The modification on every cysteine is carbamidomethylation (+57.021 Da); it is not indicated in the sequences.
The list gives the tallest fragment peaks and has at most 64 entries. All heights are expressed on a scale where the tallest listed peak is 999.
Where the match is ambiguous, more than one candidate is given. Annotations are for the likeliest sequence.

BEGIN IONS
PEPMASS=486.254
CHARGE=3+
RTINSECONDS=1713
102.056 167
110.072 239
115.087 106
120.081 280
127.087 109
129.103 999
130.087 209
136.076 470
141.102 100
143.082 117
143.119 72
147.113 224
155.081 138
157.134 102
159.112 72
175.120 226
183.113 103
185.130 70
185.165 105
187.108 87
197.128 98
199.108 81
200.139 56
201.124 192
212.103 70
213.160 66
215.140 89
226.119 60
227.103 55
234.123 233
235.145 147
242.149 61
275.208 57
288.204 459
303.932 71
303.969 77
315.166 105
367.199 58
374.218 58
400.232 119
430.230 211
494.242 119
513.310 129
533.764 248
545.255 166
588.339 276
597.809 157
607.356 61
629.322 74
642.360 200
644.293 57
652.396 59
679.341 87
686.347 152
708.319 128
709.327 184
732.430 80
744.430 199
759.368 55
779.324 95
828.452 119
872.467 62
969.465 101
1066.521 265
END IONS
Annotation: 175.120 y_1, 288.204 y_2, 629.322 y_5, 315.166 y_5++, 686.347 y_6, 969.465 y_9, 1066.521 y_10, 533.764 y_10++, 597.809 y_11++, 679.341 y_12++, 642.360 b_6, 235.145 a_2, 102.056 imm E, 136.076 imm Y
ID: VYKPGPEGPEDLR, confident
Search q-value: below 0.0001; Taxon: Mus musculus; Neutral mass: 1455.740 Da; Stretches of unproven order: G5-P6, P9-D11

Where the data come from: The sample material stems from Mus musculus. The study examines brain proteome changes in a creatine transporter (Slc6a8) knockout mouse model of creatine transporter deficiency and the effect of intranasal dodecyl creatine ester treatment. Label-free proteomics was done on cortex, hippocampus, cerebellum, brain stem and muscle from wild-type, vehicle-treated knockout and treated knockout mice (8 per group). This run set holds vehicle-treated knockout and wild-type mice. The proteins were cleaved with trypsin. Instrument: Q Exactive HF; fragmentation: HCD.